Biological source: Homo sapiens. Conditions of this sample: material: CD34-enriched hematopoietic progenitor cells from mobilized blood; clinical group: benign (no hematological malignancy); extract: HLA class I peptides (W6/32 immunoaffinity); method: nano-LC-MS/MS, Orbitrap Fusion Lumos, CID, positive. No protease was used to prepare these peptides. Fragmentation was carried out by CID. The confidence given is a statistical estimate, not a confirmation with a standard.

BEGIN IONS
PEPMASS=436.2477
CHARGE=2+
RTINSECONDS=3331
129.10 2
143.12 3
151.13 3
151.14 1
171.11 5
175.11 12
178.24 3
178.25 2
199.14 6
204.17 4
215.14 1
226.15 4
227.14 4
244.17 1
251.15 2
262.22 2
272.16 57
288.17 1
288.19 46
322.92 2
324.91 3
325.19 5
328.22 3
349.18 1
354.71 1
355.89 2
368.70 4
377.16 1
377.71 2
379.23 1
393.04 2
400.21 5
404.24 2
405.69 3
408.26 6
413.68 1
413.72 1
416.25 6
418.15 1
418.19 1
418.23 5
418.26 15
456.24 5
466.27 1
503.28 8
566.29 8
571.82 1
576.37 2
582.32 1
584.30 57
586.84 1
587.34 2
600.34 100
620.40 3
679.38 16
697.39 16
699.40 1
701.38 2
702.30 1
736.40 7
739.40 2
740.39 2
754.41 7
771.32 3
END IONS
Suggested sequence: GLTPSQIGV [99%]
Formula: C38H66N10O13 | Backbone bonds with an ion: 7 of 8 | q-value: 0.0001 | Protein match: Small ribosomal subunit protein uS15 (RPS13, P62277) | Position in protein: 44-52 | Precursor neutral mass: 870.481 Da
Peak assignments: 143.12: a2; 171.11: b2; 175.11: y2; 215.14: int. LT; 244.17: a3; 272.16: b3; 288.19: y3; 416.25: y4; 456.24: b5; 503.28: y5; 566.29: b6-H2O; 582.32: y6-H2O; 584.30: b6; 600.34: y6; 679.38: b7-H2O; 697.39: b7; 701.38: y7; 736.40: b8-H2O; 754.41: b8